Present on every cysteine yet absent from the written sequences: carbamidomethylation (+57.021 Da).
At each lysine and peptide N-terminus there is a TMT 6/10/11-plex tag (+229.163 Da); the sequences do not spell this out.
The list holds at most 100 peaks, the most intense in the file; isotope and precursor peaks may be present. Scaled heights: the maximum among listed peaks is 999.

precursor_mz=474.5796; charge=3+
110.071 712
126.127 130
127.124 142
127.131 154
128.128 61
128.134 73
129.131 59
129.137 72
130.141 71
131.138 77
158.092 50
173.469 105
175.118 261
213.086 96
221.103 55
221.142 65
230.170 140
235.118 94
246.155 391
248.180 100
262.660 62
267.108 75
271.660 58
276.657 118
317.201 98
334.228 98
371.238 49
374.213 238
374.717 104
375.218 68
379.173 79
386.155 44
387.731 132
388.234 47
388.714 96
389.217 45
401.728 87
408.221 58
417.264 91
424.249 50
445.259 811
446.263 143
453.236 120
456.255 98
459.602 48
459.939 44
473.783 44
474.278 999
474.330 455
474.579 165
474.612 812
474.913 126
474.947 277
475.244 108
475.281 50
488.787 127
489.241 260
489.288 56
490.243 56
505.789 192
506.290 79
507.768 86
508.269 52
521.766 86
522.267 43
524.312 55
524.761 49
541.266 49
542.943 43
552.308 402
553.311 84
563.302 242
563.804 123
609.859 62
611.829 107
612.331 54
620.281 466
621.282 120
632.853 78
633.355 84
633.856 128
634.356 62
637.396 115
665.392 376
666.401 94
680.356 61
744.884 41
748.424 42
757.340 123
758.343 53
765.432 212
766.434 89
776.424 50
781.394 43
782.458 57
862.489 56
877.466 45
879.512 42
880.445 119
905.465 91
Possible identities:
#1 HGQLHMN(deam)AQR - 0.98
Formula: C56[13C]4H97N20[15N]O17S
Monoisotopic mass: 1420.7197 Da
Mass error: -1.9 ppm
Matched intensity: 38%
Backbone bonds with an ion: 7 of 9
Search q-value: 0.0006
From protein: UTP--glucose-1-phosphate uridylyltransferase (CTHT_0053750, G0SBJ0)
Species: Chaetomium thermophilum
Measured neutral mass: 1420.717 Da
Residues the ladder does not order: H1-G2, A8-Q9
Explained peaks:
mz,ion
175.118,y1 +R
374.213,y3 +AQ
489.241,y4 +N(deam)
620.281,y5 +M
757.340,y6 +H
379.173,y6²⁺
424.249,b2 +HG
552.308,b3 +Q
276.657,b3²⁺
665.392,b4 +L
401.728,b5²⁺ +H
524.761,b7²⁺ +MN(deam)
158.092,y1-NH3
524.312,a3
637.396,a4
474.579,precursor³⁺
110.071,imm. H
230.170,intact tag
126.127,reporter
127.124,reporter
127.131,reporter
128.128,reporter
128.134,reporter
129.131,reporter
129.137,reporter
130.141,reporter
131.138,reporter
375.218,y3 M+1
474.913,precursor³⁺ M+1
475.244,precursor³⁺ M+2
490.243,y4 M+1
553.311,b3 M+1
621.282,y5 M+1
666.401,b4 M+1
758.343,y6 M+1

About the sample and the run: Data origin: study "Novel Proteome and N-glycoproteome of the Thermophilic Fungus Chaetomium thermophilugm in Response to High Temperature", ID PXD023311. Sample origin: Thermochaetoides thermophila. Peptides were generated by digestion with trypsin. Mass spectrometer: Q Exactive Plus. Fragmentation method: HCD.